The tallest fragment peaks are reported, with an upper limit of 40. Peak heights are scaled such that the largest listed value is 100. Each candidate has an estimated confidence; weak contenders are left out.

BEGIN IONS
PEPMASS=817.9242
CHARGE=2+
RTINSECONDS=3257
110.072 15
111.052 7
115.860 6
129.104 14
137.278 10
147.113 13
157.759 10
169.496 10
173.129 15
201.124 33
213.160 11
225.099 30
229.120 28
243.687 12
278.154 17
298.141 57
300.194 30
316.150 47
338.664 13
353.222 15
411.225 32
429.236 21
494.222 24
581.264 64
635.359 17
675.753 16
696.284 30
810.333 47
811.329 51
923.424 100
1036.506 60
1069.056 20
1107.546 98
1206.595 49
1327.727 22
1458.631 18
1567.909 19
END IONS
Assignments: y1 = 147.113; y2 = 278.154; y4 = 494.222; y5 = 581.264; y6 = 696.284; y7 = 810.333; y8 = 923.424; y9 = 1036.506; y10 = 1107.546; y11 = 1206.595; b2 = 229.120; b3 = 316.150; b4 = 429.236; y1-H2O = 129.104; b3-H2O = 298.141; b4-H2O = 411.225; a2 = 201.124; internal LV = 213.160; internal SLV = 300.194
ID: VESLVALLNN[+0.9840]SSEMK
Confidence: good
Modifications: deamidation on N10 | Precursor error: +6.5 ppm | Protein match: Mediator of RNA polymerase II transcription subunit 24 (MED24, O75448) | Residues: 554-568 | Protein's organism: Homo sapiens

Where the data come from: The sample was sourced from Homo sapiens. The proteins were cleaved with trypsin. Dissociation method: HCD.